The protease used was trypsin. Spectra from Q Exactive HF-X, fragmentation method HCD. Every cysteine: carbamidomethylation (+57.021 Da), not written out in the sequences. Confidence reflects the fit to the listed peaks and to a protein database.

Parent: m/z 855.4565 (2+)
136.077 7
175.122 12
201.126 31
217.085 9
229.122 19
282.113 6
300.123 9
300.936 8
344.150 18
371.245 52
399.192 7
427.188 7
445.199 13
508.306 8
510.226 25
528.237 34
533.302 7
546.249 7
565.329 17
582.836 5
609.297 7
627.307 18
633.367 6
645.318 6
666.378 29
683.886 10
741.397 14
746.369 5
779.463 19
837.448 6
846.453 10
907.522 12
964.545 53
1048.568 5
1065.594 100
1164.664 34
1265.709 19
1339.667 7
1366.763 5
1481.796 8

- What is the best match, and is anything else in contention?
  DIDTTVTGQITGHPVR (prob. 0.99)

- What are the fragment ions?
  175.122 → y1
201.126 → a2
217.085 → int DT
229.122 → b2
344.150 → b3
371.245 → y3
427.188 → b4-H2O
445.199 → b4
508.306 → y4
528.237 → b5-H2O
533.302 → y10++
546.249 → b5
565.329 → y5
582.836 → y11++
627.307 → b6-H2O
645.318 → b6
666.378 → y6
683.886 → y13++
741.397 → y14++
746.369 → b7
779.463 → y7
846.453 → prec-H2O++
907.522 → y8
964.545 → y9
1048.568 → y10-NH3
1065.594 → y10
1164.664 → y11
1265.709 → y12
1339.667 → b13
1366.763 → y13
1481.796 → y14

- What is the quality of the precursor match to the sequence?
  The m/z calculates to 855.4445, so the error is +14.0 ppm.

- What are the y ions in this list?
  y1, y3, y4, y5, y6, y7, y8, y9, y10, y11, y12, y13 and y14.

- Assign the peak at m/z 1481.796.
  That's y14 at m/z 1481.796, in other words the last 14 residues (DTTVTGQITGHPVR), charge 1+.

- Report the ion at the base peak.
  m/z 1065.594 is y10: the last 10 residues (TGQITGHPVR), charge 1+.